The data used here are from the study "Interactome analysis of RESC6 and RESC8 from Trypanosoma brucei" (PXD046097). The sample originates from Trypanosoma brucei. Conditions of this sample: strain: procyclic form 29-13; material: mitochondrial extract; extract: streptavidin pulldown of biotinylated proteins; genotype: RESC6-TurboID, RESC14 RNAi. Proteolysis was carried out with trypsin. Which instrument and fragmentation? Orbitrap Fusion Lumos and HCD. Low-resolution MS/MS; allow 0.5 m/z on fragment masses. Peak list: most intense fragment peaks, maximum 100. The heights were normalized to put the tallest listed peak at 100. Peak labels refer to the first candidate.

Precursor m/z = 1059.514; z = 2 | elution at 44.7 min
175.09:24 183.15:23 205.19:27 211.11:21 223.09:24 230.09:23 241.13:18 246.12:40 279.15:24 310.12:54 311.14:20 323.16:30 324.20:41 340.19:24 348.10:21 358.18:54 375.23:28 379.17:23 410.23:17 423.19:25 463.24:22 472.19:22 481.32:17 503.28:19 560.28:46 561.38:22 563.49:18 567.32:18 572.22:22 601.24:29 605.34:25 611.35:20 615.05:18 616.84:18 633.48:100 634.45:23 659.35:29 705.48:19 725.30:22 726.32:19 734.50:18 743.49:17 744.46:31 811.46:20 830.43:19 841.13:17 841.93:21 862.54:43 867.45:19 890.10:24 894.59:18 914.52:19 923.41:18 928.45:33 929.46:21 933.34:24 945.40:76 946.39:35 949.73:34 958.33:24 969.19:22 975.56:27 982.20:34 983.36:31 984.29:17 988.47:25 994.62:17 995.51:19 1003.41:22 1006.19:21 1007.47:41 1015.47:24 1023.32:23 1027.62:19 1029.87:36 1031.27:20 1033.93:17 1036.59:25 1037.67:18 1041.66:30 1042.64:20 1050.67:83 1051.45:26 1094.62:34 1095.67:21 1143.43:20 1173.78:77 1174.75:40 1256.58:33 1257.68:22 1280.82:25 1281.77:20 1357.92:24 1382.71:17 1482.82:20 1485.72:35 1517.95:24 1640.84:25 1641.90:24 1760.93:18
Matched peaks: {"y2": 310.12, "b3-H2O": 340.19, "b3": 358.18, "y3": 423.19, "b4": 472.19, "b5": 601.24, "y5": 633.48, "y5 13C": 634.45, "y6-H2O or b13++": 743.49, "y6-NH3": 744.46, "b7": 830.43, "y7": 862.54, "b8-NH3": 928.45, "b8-NH3 13C": 929.46, "b8": 945.40, "b8 13C": 946.39, "y16++": 949.73, "y8": 975.56, "precursor-H2O++": 1050.67, "b10": 1143.43, "y10": 1173.78, "y10 13C": 1174.75, "b11": 1256.58, "b11 13C": 1257.68, "b13": 1485.72, "y13": 1517.95, "y15": 1760.93}
Assignment: YGHNENDDPTITQPLLYK
How sure: secure, 99%
Modifications: none
Molecular formula: C94H140N24O32
Monoisotopic mass: 2117.0065 Da
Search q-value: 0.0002
From protein: oxoglutarate dehydrogenase (succinyl-transferring) (Tb11.01.1740, Q383T1)
Protein positions: 512-529
Stretches of unproven order: Y1-G2, N6-D7, P9-T10, T12-Q13, P14-L15, Y17-K18